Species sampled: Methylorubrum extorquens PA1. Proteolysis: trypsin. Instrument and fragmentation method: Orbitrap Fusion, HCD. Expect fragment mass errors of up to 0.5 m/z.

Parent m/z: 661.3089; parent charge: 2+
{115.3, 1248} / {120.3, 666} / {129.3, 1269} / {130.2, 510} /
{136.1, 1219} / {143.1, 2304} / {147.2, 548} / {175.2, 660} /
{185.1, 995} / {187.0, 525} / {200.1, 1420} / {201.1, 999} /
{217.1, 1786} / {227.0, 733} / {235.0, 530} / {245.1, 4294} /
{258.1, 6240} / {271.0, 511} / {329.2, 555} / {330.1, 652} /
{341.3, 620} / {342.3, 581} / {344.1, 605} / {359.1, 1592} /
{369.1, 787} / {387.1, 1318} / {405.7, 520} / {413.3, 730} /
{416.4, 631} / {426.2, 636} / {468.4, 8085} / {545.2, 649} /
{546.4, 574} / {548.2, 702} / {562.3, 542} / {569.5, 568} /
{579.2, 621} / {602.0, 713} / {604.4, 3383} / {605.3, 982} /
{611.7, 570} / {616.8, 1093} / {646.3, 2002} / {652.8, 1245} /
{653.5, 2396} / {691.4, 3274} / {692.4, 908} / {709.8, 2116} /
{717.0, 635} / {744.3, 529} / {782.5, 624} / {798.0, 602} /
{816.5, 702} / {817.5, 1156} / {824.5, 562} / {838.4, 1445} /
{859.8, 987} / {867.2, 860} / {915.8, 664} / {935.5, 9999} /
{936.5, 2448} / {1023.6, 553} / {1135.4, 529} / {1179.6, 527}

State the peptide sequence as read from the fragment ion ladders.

Taking the precursor at m/z 661.3089 with its charge of 2+, we get a neutral mass of 1320.603 Da.

y series, C-terminal end first, starting from the mass of water plus a proton (19.018):
y1 147.2: +128.2 = K/Q
y(n) 604.4: +457.2 = unidentified residues
y(n) 691.4: +87.0 = S
y(n) 838.4: +147.0 = F
y(n) 935.5: +97.1 = P
y(n) 1179.6: +244.1 = tentatively D + E, or F + P, or L/I + M, or M(+15.99) + P, order unknown
Going from the last y ion to the whole peptide (MH+): 142.0 = maybe A + A

b ions in order from the N-terminus, measured from a proton (1.007):
b2 143.1: +142.1 = maybe A + A
b3 258.1: +115.0 = D
b4 387.1: +129.0 = E

Putting the steps together: <gap 142.1>DEPFS<gap 457.2>(K/Q). This is not a full sequence.

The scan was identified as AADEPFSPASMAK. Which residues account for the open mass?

142.1 = AA (calculated 142.074)
457.2 = PASMA (calculated 457.200)
Its calculated mass is 1320.602 Da, and the precursor gives 1320.603.

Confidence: 99%
Peak identities: a2+ 115.3, Imm-F 120.3, b2+ 143.1, y1+ 147.2, y2-H2O+ 200.1, b3+ 258.1, a4+ 359.1, b4-H2O+ 369.1, b4+ 387.1, y9++ 468.4, y6+ 604.4, y6+ M+1 605.3, y12-H2O++ 616.8, y7+ 691.4, y7+ M+1 692.4, y8+ 838.4, y9+ 935.5, y9+ M+1 936.5, y11+ 1179.6